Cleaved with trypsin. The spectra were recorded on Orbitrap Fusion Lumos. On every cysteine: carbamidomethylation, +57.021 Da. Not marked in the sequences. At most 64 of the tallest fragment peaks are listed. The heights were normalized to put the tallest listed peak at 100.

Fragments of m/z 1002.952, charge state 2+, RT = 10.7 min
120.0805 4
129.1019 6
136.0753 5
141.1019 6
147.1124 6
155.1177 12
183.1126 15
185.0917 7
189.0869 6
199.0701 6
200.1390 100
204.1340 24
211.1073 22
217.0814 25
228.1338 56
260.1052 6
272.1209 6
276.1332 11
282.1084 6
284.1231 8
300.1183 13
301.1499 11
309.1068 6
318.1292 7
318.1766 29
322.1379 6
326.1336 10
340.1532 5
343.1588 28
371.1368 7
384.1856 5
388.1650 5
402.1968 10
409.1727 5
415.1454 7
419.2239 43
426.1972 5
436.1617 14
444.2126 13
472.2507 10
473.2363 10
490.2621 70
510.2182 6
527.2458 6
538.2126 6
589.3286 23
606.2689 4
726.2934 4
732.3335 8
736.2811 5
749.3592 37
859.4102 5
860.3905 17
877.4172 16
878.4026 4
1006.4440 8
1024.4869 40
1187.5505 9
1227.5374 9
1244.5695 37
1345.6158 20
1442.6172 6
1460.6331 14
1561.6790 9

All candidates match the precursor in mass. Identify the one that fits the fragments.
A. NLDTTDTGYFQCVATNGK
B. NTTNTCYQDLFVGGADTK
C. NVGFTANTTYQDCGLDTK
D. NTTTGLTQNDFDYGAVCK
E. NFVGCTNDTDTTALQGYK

NLDTTDTGYFQCVATNGK, choice A.

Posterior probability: 99%
Annotation: 147.1124: y_1, 204.1340: y_2, 318.1766: y_3, 419.2239: y_4, 490.2621: y_5, 589.3286: y_6, 749.3592: y_7, 877.4172: y_8, 1024.4869: y_9, 1187.5505: y_10, 1244.5695: y_11, 1345.6158: y_12, 1460.6331: y_13, 1561.6790: y_14, 228.1338: b_2, 343.1588: b_3, 444.2126: b_4, 129.1019: y_1-18, 301.1499: y_3-17, 402.1968: y_4-17, 472.2507: y_5-18, 473.2363: y_5-17, 732.3335: y_7-17, 859.4102: y_8-18, 860.3905: y_8-17, 1227.5374: y_11-17, 211.1073: b_2-17, 326.1336: b_3-17, 426.1972: b_4-18, 527.2458: b_5-18, 200.1390: a_2, 189.0869: int DT-28, 199.0701: int DT-18, 217.0814: int DT, 260.1052: int CV, 276.1332: int FQ, 300.1183: int DTT-18, 318.1292: int DTT, 322.1379: int TGY, 388.1650: int QCV, 436.1617: int FQC, 120.0805: imm. F, 136.0753: imm. Y